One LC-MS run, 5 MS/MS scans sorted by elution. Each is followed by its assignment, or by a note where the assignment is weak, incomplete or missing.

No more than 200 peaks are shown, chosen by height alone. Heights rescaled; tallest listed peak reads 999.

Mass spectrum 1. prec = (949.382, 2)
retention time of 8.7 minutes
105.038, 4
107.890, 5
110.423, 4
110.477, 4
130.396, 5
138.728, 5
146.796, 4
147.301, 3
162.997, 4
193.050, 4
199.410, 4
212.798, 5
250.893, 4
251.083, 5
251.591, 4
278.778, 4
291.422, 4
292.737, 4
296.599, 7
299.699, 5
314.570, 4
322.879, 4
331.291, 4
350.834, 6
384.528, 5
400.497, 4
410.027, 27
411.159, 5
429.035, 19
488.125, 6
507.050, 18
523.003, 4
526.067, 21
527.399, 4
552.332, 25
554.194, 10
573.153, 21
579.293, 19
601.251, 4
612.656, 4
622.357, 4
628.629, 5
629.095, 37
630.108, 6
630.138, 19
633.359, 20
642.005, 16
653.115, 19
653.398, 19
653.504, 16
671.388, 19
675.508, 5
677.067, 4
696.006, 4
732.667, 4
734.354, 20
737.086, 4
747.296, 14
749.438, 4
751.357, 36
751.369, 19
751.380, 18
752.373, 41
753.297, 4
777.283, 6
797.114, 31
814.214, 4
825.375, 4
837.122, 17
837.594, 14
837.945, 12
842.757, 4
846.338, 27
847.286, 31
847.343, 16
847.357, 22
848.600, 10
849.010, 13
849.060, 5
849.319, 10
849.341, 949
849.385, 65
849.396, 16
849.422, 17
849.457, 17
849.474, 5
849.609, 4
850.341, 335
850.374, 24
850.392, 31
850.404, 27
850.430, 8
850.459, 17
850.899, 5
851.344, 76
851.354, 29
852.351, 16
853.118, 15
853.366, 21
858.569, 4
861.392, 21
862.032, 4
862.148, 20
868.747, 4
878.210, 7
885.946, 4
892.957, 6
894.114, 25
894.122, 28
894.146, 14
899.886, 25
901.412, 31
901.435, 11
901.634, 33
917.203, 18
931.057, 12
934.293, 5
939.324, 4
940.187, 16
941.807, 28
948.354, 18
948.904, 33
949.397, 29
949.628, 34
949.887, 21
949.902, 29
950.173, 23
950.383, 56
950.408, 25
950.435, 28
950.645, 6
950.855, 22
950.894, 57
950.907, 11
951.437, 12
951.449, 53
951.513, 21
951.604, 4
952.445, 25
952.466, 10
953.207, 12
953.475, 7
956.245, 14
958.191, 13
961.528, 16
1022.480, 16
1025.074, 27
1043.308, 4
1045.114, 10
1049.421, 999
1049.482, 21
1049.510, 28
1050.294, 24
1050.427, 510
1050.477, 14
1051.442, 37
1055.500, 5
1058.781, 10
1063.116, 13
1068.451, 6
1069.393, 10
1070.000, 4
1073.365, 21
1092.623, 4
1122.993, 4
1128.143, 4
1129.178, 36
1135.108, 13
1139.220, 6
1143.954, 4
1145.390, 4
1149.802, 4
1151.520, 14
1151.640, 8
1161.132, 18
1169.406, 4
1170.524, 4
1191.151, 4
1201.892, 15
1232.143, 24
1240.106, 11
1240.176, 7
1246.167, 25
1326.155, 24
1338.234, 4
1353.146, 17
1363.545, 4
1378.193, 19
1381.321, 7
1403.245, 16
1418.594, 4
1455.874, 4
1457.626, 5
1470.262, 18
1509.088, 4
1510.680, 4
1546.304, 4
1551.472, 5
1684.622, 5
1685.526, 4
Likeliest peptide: no confident match
Neutral mass: 1896.749 Da

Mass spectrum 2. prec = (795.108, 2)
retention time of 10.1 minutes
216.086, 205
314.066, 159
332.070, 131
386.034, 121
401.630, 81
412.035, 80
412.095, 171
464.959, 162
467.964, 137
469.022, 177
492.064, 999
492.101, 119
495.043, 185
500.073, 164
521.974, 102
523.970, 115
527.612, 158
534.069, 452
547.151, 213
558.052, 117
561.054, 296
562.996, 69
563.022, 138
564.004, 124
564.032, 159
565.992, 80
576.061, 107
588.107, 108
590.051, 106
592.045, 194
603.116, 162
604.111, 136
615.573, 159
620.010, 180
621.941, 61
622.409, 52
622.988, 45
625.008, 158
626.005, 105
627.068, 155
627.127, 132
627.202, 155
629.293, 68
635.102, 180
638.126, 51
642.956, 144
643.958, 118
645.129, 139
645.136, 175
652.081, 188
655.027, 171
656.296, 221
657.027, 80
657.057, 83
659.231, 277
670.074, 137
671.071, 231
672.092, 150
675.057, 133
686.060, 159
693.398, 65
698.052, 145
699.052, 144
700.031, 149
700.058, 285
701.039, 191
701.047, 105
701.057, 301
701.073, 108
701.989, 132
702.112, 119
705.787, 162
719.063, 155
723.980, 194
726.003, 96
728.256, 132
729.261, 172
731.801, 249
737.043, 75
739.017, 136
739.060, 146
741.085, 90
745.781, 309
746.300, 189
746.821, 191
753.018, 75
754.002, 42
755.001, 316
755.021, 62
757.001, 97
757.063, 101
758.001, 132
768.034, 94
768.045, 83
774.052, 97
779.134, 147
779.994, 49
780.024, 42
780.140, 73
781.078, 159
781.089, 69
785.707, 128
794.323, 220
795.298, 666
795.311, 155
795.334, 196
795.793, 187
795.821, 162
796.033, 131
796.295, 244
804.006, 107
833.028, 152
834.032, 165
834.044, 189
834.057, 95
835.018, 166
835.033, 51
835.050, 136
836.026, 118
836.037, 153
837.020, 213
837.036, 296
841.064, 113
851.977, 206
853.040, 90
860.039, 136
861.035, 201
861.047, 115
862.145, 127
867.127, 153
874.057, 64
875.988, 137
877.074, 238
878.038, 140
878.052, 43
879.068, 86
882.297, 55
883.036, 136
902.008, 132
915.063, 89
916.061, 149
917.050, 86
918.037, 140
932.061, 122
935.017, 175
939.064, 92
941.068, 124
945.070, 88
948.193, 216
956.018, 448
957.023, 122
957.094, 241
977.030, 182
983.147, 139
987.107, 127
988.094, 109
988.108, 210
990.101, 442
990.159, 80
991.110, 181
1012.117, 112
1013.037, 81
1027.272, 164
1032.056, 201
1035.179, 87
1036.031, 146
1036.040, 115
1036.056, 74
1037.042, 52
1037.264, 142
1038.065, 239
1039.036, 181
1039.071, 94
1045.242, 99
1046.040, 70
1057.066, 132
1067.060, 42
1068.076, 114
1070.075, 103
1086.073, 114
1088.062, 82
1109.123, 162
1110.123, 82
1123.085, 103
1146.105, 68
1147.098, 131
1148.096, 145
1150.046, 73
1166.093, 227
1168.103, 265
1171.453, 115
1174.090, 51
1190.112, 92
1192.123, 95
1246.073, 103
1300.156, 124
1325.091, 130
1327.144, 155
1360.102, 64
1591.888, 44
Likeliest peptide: not identified
Neutral mass: 1588.201 Da

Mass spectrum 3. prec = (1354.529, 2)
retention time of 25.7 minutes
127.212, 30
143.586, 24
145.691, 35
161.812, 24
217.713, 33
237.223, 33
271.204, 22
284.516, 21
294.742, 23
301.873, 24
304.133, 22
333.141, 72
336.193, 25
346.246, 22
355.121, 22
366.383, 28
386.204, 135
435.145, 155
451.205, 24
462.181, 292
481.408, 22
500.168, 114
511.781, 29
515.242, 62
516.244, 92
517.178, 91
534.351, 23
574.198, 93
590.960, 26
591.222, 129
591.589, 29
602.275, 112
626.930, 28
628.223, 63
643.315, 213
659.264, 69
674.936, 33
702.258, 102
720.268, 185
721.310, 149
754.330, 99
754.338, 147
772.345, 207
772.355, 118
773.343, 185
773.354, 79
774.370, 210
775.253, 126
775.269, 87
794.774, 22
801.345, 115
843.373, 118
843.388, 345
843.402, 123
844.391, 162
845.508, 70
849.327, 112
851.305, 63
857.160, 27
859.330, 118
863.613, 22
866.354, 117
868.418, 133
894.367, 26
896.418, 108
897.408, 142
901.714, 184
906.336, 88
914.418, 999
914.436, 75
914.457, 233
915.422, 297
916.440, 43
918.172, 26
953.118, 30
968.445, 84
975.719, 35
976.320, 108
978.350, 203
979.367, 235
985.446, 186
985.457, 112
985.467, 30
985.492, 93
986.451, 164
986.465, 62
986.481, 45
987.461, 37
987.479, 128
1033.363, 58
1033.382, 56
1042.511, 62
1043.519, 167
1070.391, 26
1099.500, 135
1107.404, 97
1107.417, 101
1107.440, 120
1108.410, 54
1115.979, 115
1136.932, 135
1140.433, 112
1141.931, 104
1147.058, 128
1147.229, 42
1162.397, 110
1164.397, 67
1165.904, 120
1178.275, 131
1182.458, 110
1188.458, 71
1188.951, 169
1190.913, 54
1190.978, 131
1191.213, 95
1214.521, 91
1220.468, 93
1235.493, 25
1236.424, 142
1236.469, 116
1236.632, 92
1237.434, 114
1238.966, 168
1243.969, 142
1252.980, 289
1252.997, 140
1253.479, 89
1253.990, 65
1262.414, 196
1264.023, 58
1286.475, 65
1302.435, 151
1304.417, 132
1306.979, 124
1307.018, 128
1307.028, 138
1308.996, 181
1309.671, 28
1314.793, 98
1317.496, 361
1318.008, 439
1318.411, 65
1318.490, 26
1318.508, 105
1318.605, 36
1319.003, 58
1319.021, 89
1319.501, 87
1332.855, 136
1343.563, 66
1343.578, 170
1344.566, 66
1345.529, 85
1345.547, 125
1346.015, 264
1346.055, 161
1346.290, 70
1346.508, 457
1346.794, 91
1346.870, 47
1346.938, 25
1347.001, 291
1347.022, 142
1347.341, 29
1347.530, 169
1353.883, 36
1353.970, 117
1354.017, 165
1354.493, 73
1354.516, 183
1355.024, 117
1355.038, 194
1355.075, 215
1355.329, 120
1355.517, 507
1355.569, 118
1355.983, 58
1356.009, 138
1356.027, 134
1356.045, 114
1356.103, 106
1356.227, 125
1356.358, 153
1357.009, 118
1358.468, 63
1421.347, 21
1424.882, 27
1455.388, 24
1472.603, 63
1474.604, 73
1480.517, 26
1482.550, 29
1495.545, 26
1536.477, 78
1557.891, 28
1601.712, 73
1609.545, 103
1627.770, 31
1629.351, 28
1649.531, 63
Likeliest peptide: unidentified
Neutral mass: 2707.043 Da

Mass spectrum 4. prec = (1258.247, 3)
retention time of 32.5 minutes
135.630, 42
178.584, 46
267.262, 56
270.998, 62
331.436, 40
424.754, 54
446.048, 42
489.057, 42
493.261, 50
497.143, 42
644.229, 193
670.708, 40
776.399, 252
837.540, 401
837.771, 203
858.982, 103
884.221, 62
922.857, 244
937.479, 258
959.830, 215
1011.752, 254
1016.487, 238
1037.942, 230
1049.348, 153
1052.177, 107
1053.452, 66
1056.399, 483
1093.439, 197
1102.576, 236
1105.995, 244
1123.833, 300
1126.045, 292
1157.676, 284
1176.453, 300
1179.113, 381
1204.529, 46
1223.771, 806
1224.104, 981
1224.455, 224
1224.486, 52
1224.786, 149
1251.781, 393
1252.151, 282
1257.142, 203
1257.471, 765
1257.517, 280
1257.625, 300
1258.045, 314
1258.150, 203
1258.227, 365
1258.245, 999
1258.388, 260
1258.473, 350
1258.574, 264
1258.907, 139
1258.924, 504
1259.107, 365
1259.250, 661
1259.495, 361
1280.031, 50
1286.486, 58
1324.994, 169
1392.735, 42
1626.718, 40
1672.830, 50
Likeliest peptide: not identified
Neutral mass: 3771.719 Da

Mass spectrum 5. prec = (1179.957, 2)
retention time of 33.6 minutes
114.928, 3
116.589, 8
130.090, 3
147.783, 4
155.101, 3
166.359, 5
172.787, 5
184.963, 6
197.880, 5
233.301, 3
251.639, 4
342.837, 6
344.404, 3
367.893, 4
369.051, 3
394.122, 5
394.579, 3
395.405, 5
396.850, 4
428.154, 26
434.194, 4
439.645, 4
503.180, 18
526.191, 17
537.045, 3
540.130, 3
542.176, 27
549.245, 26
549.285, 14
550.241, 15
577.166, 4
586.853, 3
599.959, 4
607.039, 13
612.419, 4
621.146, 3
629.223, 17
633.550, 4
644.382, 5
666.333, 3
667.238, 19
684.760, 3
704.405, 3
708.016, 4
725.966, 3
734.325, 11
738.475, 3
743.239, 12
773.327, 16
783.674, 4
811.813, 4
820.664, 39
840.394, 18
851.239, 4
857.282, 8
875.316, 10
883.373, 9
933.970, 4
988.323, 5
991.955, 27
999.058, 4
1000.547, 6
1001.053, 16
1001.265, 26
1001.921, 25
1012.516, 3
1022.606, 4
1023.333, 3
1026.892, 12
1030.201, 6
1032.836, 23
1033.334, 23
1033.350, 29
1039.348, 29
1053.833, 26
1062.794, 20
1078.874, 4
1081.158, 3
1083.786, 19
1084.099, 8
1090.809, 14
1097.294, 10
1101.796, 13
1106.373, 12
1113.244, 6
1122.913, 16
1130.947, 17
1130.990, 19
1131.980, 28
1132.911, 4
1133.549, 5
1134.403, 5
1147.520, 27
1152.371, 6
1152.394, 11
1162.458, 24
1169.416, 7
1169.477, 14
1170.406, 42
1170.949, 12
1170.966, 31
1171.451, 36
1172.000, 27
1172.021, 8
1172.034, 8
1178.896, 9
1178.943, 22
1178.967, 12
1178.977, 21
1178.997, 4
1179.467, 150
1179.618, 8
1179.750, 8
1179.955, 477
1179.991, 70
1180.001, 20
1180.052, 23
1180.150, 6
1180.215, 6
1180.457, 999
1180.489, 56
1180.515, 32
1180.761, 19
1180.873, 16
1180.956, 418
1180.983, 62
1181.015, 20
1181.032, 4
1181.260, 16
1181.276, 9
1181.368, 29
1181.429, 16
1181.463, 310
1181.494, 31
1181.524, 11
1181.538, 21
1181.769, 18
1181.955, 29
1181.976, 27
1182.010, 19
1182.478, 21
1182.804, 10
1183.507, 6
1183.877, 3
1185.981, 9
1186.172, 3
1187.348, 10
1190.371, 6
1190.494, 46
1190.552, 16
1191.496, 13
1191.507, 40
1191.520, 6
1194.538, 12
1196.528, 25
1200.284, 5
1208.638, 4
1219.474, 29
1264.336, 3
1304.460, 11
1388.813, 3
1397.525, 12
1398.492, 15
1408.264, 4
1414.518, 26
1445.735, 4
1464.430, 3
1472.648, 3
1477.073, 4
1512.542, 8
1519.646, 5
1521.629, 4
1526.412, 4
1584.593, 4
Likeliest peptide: not identified
Neutral mass: 2357.899 Da

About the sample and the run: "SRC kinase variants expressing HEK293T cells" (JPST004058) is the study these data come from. The sample originates from Homo sapiens. Sample conditions: strain: HEK293T; material: cell lysate; extract: TiO2 phosphopeptide enrichment; genotype: GFP only (control). For digestion, trypsin was used.